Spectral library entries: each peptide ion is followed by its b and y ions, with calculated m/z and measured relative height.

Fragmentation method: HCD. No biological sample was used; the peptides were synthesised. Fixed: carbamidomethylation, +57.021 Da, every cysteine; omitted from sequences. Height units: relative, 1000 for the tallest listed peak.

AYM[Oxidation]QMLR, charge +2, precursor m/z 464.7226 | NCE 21
694.337(1000) [y5]
347.672(560) [y5²⁺]
547.302(520) [y4]
429.204(510) [y6²⁺]
235.108(370) [b2]
175.119(160) [y1]
419.243(160) [y3]
288.203(150) [y2]
382.143(140) [b3]
641.242(60) [b5]
510.202(40) [b4]
754.326(40) [b6]
857.401(30) [y6]

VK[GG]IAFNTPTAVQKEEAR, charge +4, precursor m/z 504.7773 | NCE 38
760.395(1000) [y6]
632.336(880) [y5]
564.804(800) [y10²⁺]
504.241(720) [y4]
859.463(650) [y7]
930.500(610) [y8]
246.156(600) [y2]
1031.548(480) [y9]
516.278(450) [y9²⁺]
175.119(380) [y1]
375.199(350) [y3]
673.403(340) [b5]
526.335(290) [b4]
465.754(270) [y8²⁺]
521.271(250) [y14³⁺]
342.214(230) [b2]
787.446(170) [b6]
615.328(140) [y11²⁺]
1128.601(140) [y10]
430.235(130) [y7²⁺]
455.298(110) [b3]
188.103(70) [y3²⁺]
380.701(70) [y6²⁺]
376.872(60) [y10³⁺]

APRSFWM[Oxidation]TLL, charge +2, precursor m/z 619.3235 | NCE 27
497.234(1000) [b8²⁺]
993.461(964) [b8]
892.413(536) [b7]
446.710(447) [b7²⁺]
553.776(447) [b9²⁺]
245.186(303) [y2]
745.378(303) [b6]
1106.545(161) [b9]
559.299(125) [b5]
346.234(89) [y3]
132.102(71) [y1]
325.198(71) [b3]
493.269(54) [y4]
373.193(18) [b6²⁺]

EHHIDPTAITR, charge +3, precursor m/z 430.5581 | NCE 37
460.288(1000) [y4]
389.251(520) [y3]
175.119(480) [y1]
561.336(480) [y5]
404.168(450) [b3]
276.167(380) [y2]
658.388(340) [y6]
267.109(280) [b2]
632.279(210) [b5]
316.643(90) [b5²⁺]
329.698(50) [y6²⁺]
517.252(30) [b4]
365.169(20) [b6²⁺]
773.415(10) [y7]

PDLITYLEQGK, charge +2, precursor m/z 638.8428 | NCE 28
838.430(1000) [y7]
326.171(840) [b3]
213.087(530) [b2]
951.515(360) [y8]
737.383(270) [y6]
1064.599(230) [y9]
439.255(210) [b4]
574.320(160) [y5]
1179.626(160) [y10]
461.235(120) [y4]
332.193(100) [y3]
540.303(80) [b5]
204.134(70) [y2]
703.366(50) [b6]
816.450(30) [b7]
147.113(20) [y1]
590.316(10) [y10²⁺]
945.493(10) [b8]

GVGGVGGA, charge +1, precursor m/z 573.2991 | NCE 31
370.208(1000) [b5]
271.140(560) [b4]
417.209(510) [y6]
427.230(280) [b6]
303.166(230) [y4]
484.251(180) [b7]
204.098(170) [y3]
360.188(170) [y5]
214.119(90) [b3]

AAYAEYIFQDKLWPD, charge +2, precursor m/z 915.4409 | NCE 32
231.098(1000) [y2]
306.145(150) [b3]
669.288(130) [b6]
1413.705(110) [b12]
506.225(100) [b5]
417.177(80) [y3]
782.372(80) [b7]
377.182(70) [b4]
929.440(40) [b8]
773.383(30) [y6]
1048.510(30) [y8]
1057.499(30) [b9]
1599.784(30) [b13]
658.356(20) [y5]
1300.621(20) [b11]
143.081(10) [b2]
530.261(10) [y4]
901.441(10) [y7]
1161.594(10) [y9]
1172.526(10) [b10]

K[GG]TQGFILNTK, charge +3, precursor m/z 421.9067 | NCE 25
475.287(1000) [y4]
588.372(760) [y5]
676.341(440) [b5]
529.273(350) [b4]
792.461(330) [y7]
362.203(240) [y3]
147.113(150) [y1]
735.440(120) [y6]
344.193(110) [b2]
248.160(100) [y2]
294.689(90) [y5²⁺]
472.251(80) [b3]
789.425(70) [b6]
451.758(50) [b7²⁺]
238.147(40) [y4²⁺]
460.764(40) [y8²⁺]
236.629(30) [b3²⁺]